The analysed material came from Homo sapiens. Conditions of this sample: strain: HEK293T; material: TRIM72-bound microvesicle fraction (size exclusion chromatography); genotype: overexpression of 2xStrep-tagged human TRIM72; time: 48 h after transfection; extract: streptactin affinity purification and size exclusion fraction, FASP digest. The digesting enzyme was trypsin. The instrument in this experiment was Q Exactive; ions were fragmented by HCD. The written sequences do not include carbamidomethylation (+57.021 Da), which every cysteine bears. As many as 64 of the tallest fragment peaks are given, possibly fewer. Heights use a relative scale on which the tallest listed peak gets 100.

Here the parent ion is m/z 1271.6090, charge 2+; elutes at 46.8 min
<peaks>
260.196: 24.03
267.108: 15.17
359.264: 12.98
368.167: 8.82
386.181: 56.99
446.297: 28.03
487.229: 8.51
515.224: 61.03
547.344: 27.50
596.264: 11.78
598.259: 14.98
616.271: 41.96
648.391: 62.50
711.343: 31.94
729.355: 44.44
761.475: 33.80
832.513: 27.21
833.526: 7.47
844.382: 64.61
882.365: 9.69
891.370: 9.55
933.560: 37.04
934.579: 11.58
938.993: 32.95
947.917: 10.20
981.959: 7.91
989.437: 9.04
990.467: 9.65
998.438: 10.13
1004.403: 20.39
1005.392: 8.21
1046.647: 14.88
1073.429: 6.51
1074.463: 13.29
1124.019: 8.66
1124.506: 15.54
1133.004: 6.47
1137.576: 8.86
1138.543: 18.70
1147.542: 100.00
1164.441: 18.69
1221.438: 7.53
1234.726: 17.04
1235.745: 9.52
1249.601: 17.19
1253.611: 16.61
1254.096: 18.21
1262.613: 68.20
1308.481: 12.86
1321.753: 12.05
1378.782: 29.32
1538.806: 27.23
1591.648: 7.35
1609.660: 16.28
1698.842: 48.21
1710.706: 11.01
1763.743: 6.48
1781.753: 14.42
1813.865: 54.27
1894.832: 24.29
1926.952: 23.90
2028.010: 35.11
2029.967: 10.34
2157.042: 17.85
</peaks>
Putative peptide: TFHETLDCCGSSTLTALTTSVLK
Confidence in the match: 99%
Chemical formula: C107H176N28O39S2 | Calculated monoisotopic mass: 2541.2091 Da | Error: -2.2 ppm | Share of listed intensity explained: 84% | Cleavages seen: 19 of 22 | Protein: CD81 antigen (CD81, P60033) | Position in protein: 149-171 | Organism: Homo sapiens
Assignments: 260.196: y2; 359.264: y3; 446.297: y4; 547.344: y5; 648.391: y6; 761.475: y7; 832.513: y8; 933.560: y9; 1046.647: y10; 1234.726: y12; 1321.753: y13; 1378.782: y14; 1538.806: y15; 1698.842: y16; 1813.865: y17; 1926.952: y18; 2028.010: y19; 2157.042: y20; 1147.542: y21++; 386.181: b3; 515.224: b4; 616.271: b5; 729.355: b6; 844.382: b7; 1004.403: b8; 1164.441: b9; 1609.660: b14; 1710.706: b15; 1781.753: b16; 891.370: b16++; 1894.832: b17; 947.917: b17++; 998.438: b18++; 1138.543: y21-H2O++; 368.167: b3-H2O; 598.259: b5-H2O; 711.343: b6-H2O; 1591.648: b14-H2O; 1763.743: b16-H2O; 882.365: b16-H2O++; 989.437: b18-H2O++; 1133.004: b21-H2O++; 487.229: a4; 1262.613: prec-H2O++; 267.108: internal HE